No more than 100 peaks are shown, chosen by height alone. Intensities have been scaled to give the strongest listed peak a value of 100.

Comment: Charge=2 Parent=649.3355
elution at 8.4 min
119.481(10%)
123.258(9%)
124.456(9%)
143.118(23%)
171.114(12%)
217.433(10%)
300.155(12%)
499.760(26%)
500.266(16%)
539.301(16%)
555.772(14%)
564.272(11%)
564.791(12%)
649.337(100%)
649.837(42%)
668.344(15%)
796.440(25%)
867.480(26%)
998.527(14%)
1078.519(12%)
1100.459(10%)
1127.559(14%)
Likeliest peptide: GIEMAKEHINR (confidence 99%)
PTMs: none
Elemental formula: C54H92N18O17S
Theoretical neutral mass: 1296.6609 Da
Share of listed intensity explained: 81%
Protein: CO-methylating acetyl-CoA synthase (cdhC, A0A4P9CC37)
Residues: 69-79
Observed mass: 1296.656 Da
Stretches of unproven order: G1-I2, H8-R11
Assignments:
143.12: a2
171.11: b2
300.16: b3
499.76: y8++
500.27: y8++ M+1
539.30: y4
555.77: y9-NH3++
649.34: precursor++
649.84: precursor++ M+1
668.34: y5
796.44: y6
867.48: y7
998.53: y8
1127.56: y9

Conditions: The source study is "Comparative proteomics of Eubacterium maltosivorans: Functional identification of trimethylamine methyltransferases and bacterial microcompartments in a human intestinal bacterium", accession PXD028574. The biological material was derived from Eubacterium maltosivorans. Proteolytic enzyme: trypsin. Instrument: Orbitrap Exploris 480 (fragmentation by HCD).